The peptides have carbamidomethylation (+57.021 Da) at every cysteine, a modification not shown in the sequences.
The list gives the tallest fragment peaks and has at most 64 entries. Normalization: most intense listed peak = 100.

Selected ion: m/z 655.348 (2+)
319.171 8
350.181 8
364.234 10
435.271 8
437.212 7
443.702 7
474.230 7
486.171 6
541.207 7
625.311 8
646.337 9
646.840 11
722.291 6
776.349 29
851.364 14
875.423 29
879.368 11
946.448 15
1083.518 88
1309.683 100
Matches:
1. IIHAVEEAQGSR 0.90
Explained intensity: 81%
Order not fixed by the main ion series: E6-Q9, G10-R12
Marked peaks:
319.171 8 y3+
350.181 8 ?
364.234 10 b3+
435.271 8 b4+
437.212 7 int HAVE
443.702 7 ?
474.230 7 ?
486.171 6 ?
541.207 7 ?
625.311 8 ?
646.337 9 p-H2O++
646.840 11 p-NH3++
722.291 6 ?
776.349 29 y7+
851.364 14 ?
875.423 29 y8+
879.368 11 ?
946.448 15 y9+
1083.518 88 y10+
1309.683 100 p+

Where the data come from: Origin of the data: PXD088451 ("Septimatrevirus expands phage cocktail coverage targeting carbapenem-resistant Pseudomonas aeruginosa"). Cleaved with trypsin. Instrument for these spectra: timsTOF HT.